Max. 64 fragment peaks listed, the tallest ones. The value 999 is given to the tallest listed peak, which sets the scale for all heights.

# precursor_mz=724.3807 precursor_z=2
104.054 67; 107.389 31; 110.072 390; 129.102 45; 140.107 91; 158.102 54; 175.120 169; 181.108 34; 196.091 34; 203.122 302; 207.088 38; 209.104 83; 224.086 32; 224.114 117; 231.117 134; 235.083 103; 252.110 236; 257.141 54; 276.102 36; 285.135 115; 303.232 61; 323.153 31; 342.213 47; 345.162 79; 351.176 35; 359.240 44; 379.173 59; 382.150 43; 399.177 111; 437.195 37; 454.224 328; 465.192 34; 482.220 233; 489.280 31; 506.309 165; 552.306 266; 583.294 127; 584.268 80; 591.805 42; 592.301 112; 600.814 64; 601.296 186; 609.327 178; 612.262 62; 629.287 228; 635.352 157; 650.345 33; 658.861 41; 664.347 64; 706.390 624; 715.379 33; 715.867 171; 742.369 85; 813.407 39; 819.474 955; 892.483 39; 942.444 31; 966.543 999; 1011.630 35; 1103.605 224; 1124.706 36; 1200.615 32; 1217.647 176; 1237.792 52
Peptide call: MVNHFIAEFK(+56.03)R
Assignment confidence: 90%
Modified residues: propionylation on K10
Molecular formula: C67H102N18O16S
Monoisotopic mass: 1446.7442 Da
Explained intensity: 84%
From protein: Heat shock cognate 71 kDa protein (HSPA8, P11142)
Species: Homo sapiens
Peak labels: {"y7": 966.543, "y6": 819.474, "y5": 706.390, "immonium H": 110.072, "a4": 454.224, "a2": 203.122, "y8++": 552.306, "internal-NH": 252.110, "b4": 482.220, "b5": 629.287, "y8": 1103.605, "a5": 601.296, "y9++": 609.327, "y9": 1217.647, "p-NH3++": 715.867, "y1": 175.120, "y3": 506.309, "y4": 635.352, "b2": 231.117, "internal-NH-CO": 224.114, "internal-HF": 285.135, "internal-NHF": 399.177, "b6": 742.369, "b3": 345.162, "immonium M": 104.054, "y9-NH3++": 600.814, "b5-NH3": 612.262, "internal-HF-CO": 257.141, "y2-NH3": 342.213, "y2": 359.240, "y10++": 658.861, "b7": 813.407, "internal-VNH": 351.176, "b4-NH3": 465.192, "p-H2O++": 715.379, "y10-NH3++": 650.345, "y9-NH3": 1200.615, "b8": 942.444, "y3-NH3": 489.280}

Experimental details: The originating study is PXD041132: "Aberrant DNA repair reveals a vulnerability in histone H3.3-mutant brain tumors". The sample was obtained from Homo sapiens. Conditions of this sample: strain: U2OS; material: cells (histone gel bands from total extract). The peptides come from proteins digested with trypsin. MS instrument: Q Exactive HF | fragmentation: HCD.